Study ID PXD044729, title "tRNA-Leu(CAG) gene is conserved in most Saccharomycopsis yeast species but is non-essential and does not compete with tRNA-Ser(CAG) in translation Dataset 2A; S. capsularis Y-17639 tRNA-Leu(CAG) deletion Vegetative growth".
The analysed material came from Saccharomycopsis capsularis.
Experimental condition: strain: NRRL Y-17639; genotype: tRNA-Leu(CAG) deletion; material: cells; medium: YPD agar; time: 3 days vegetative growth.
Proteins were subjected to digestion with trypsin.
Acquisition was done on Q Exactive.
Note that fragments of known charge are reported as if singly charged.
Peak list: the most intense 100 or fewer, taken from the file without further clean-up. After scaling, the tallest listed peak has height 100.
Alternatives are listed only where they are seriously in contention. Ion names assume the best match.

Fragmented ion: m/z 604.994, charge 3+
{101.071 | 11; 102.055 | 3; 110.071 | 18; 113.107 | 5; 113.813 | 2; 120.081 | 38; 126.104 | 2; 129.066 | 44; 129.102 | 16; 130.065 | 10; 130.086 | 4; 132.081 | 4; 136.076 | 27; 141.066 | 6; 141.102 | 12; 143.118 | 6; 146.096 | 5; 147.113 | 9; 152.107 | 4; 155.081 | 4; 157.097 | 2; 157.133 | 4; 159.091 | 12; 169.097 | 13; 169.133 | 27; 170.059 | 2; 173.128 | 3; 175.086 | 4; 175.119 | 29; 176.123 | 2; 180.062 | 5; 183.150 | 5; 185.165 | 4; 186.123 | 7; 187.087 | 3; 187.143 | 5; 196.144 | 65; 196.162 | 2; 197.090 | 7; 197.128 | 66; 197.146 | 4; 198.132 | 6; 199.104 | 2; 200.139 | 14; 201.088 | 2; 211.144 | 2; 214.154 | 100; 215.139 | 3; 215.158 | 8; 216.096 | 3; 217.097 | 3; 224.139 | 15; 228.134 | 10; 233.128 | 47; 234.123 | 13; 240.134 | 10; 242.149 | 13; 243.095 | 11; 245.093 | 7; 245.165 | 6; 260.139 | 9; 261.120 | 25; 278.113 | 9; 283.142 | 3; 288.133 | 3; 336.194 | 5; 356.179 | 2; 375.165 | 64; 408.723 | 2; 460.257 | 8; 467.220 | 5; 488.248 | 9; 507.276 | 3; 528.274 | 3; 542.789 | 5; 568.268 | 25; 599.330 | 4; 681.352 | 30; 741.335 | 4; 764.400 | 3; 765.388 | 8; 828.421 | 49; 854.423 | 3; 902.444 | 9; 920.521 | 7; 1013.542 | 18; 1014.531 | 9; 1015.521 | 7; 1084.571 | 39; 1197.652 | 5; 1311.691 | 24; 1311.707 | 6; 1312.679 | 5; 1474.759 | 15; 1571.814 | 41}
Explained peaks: 175.119 y1, 467.220 y3, 568.268 y4, 681.352 y5, 828.421 y6, 1013.542 y7, 507.276 y7²⁺, 1084.571 y8, 542.789 y8²⁺, 1197.652 y9, 599.330 y9²⁺, 1311.707 y10, 1474.759 y11, 1571.814 y12, 242.149 b2, 224.139 b2-H2O, 101.071 a1, 214.154 a2, 375.165 internal PYN, 488.248 internal IPYN, 102.055 imm. E, 120.081 imm. F, 136.076 imm. Y, 176.123 y1 isotope, 215.158 a2 isotope
Peptide matches:
  QIPYNIAK(+57.02)FLTYER | 90%
PTMs: carbamidomethylation on K8; Matched intensity: 45%; Bond coverage: 11 of 13; Protein: Mir1 protein (DASC09_008540, A0AAV5QFU0); Order not fixed by the main ion series: Q1-I2, Y12-E13